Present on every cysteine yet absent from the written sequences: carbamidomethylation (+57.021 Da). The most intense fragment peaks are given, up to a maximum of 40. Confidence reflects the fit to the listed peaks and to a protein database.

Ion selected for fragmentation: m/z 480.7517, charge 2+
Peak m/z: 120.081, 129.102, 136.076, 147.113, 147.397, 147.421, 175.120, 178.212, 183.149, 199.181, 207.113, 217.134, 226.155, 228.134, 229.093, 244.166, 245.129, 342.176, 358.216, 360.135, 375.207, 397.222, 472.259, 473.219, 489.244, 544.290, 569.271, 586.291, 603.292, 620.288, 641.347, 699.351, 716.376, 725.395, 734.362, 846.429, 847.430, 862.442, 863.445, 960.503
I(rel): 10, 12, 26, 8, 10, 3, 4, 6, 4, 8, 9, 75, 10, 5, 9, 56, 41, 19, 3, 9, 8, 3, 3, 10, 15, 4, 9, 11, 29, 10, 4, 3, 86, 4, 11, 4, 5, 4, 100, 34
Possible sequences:
#1 PFINNMPK - 0.99
Mods: none
Elemental formula: C44H69N11O11S
Share of listed intensity explained: 81%
Bonds covered: 7 of 7
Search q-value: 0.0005
Protein's organism: Trichoplusia ni
Precursor neutral mass: 959.489 Da
Order not shown by the fragments: none
Fragment annotation: 120.08 [F immonium], 129.10 [y1-H2O], 147.11 [y1], 217.13 [a2], 226.16 [y2-H2O], 228.13 [internal IN], 229.09 [internal NN], 244.17 [y2], 245.13 [b2], 342.18 [internal INN], 358.22 [b3], 360.14 [internal NNM], 375.21 [y3], 472.26 [b4], 473.22 [internal INNM], 489.24 [y4], 569.27 [b5-NH3], 603.29 [y5], 699.35 [y6-NH3], 716.38 [y6], 863.45 [y7], 960.50 [p]

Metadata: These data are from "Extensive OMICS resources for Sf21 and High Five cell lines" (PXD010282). The study covers Spodoptera frugiperda and Trichoplusia ni. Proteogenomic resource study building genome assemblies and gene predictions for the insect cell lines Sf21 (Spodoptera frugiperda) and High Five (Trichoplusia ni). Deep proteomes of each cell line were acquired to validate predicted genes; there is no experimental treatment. Sample conditions: strain: High Five; material: cells; extract: tryptic peptides, high pH reversed-phase prefractionated; method: MaxQuant Andromeda peak list, HCD FTMS. Cleaved with trypsin. Multiply charged fragments may be listed at their singly charged m/z, since the data were charge-deconvoluted.